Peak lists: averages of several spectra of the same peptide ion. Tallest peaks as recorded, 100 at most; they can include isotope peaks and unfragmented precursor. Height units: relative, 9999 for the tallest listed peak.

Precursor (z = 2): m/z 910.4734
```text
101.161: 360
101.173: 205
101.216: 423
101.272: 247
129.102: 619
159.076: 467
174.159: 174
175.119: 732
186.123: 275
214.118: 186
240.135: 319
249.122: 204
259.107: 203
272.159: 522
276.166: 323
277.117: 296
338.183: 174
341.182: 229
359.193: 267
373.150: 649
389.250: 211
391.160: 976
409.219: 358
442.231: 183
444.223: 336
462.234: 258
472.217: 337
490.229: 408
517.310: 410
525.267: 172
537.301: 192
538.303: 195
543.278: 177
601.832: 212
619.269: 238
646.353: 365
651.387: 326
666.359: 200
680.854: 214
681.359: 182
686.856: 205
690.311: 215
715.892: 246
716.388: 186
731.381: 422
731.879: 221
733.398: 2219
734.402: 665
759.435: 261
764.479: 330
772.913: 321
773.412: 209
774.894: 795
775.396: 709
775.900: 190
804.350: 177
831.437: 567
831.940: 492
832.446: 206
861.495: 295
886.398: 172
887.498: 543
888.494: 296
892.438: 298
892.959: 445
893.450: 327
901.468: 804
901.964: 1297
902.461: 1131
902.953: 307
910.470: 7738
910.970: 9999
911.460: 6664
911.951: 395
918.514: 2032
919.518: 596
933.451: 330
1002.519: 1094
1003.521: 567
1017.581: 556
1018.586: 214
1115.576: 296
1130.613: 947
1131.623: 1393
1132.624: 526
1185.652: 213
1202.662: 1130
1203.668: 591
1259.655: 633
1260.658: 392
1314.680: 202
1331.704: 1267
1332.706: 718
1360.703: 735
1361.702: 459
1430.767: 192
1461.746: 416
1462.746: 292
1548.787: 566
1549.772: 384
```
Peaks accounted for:
ion	m/z
b2	159.076
y1	175.119
b3	272.159
y2	276.166
b4-H2O	341.182
b4	359.193
y3	389.250
b5-H2O	442.231
y4	517.310
b6-H2O	543.278
y5	646.353
y11^2	680.854
y11^2 iso1	681.359
y12^2	731.381
y12^2 iso1	731.879
y6	759.435
y13^2	774.894
y13^2 iso1	775.396
y13^2 iso2	775.900
y14^2	831.437
y14^2 iso1	831.940
y14^2 iso2	832.446
y7	887.498
y7 iso1	888.494
precursor-H2O^2	901.468
precursor-NH3^2	901.964
precursor-NH3^2 iso1	902.461
precursor-NH3^2 iso2	902.953
precursor^2	910.470
precursor^2 iso1	910.970
precursor^2 iso2	911.460
precursor^2 iso3	911.951
b9	933.451
y8	1002.519
y8 iso1	1003.521
y9	1130.613
y10	1259.655
y10 iso1	1260.658
y11	1360.703
y11 iso1	1361.702
y12	1461.746
y12 iso1	1462.746
y13	1548.787
y13 iso1	1549.772
Match: SALSTTEKDQLEQITR (99%)
Modifications: none; Monoisotopic mass: 1818.9323 Da; Matched intensity: 64%; Protein match: Transcriptional repressor MprA (mprA, P0ACR9); Position in protein: 141-156; Residues whose order the peaks leave open: S1-A2

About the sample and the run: Taxon: Escherichia coli. Fragmentation technique: HCD.